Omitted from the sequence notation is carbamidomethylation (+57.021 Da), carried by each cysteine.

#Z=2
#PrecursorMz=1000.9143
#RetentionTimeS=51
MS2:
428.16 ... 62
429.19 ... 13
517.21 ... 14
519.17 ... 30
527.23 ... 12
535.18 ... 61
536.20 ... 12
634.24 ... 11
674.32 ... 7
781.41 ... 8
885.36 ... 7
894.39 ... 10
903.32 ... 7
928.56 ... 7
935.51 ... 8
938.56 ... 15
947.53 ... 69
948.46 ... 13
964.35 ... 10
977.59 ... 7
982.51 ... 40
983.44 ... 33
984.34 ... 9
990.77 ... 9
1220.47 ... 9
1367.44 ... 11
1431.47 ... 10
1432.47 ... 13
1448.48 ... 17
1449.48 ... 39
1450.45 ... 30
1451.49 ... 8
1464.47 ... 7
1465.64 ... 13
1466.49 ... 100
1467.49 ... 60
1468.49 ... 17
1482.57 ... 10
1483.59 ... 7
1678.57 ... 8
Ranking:
1) NVAGM[Oxidation]DNANSTEFVP[Oxidation]DCK (very weak)
Measured neutral mass: 1999.814 Da
Fragment ions:
y4-H2O: 517.21
y4: 535.18
y4 13C: 536.20
y5: 634.24
y6: 781.41
b9-H2O: 885.36
y16^2: 894.39
b9: 903.32
b12: 1220.47
b13: 1367.44
b14-H2O: 1448.48
b14-NH3: 1449.48
b14-NH3 13C: 1450.45
b14: 1466.49
b14 13C: 1467.49

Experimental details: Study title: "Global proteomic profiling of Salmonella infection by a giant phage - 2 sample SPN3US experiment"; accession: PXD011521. Proteolysis: trypsin. Spectra were acquired on LTQ Orbitrap Velos. The fragment scans are low resolution (about ±0.5 m/z).